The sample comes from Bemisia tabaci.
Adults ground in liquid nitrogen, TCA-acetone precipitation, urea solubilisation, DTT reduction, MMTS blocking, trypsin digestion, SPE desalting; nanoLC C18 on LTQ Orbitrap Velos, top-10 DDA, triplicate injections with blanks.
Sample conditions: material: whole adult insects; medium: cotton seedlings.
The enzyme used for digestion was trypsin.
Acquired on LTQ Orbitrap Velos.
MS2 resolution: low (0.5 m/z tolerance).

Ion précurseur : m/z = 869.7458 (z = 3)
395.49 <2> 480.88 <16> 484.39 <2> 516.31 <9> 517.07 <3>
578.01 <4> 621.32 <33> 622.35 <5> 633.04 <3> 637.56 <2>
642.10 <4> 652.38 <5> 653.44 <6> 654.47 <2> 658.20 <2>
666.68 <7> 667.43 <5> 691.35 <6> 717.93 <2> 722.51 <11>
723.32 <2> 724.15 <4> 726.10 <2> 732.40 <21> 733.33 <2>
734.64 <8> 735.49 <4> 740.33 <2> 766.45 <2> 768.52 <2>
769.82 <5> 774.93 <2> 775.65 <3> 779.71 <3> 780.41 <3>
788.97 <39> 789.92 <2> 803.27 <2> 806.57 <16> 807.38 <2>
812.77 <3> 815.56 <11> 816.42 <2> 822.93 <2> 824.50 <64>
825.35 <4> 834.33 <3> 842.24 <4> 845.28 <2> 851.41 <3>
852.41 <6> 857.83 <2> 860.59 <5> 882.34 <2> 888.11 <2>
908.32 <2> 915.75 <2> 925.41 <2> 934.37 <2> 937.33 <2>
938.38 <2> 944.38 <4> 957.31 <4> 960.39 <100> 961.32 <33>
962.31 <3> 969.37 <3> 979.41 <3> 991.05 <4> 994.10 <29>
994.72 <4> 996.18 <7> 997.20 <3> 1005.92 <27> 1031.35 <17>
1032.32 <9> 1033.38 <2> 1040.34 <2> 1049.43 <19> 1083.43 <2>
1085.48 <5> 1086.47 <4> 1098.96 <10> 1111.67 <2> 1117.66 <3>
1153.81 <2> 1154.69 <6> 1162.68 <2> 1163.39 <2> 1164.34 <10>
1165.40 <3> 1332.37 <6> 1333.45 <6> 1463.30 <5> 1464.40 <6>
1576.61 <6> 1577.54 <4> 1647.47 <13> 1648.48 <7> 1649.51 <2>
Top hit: SLGSGYDMNAPAPAMIAPEIPEYGR, 90%
Modifications: none
Bond coverage: 9 of 24
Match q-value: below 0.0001
Source protein: Uncharacterized protein (BEMITA_LOCUS10393, A0A9P0F720)
Protein positions: 175-199
Observed mass: 2606.216 Da
Order taken from the database: S1-N9, P11-A12, P13-A14, P18-E19, P21-R25
Marked peaks: y5 (621.32), y8 +PEI (960.39), y8++ (480.88), y9 +A (1031.35), y9++ (516.31), y13++ (722.51), y15++ +PA (806.57), b9 (925.41), b10 +A (996.18), b12 +PA (1164.34), b14 +PA (1332.37), b14++ (666.68), b15++ +M (732.40), b16 +I (1576.61), b16++ (788.97), b17 +A (1647.47), b17++ (824.50), b19++ +PE (937.33), b20++ +I (994.10), y7-H2O (845.28), b17-H2O++ (815.56), y5 M+1 (622.35), y8 M+1 (961.32), b10 M+1 (997.20), y9 M+1 (1032.32), b12 M+1 (1165.40), b14 M+1 (1333.45), b16 M+1 (1577.54), b17 M+1 (1648.48)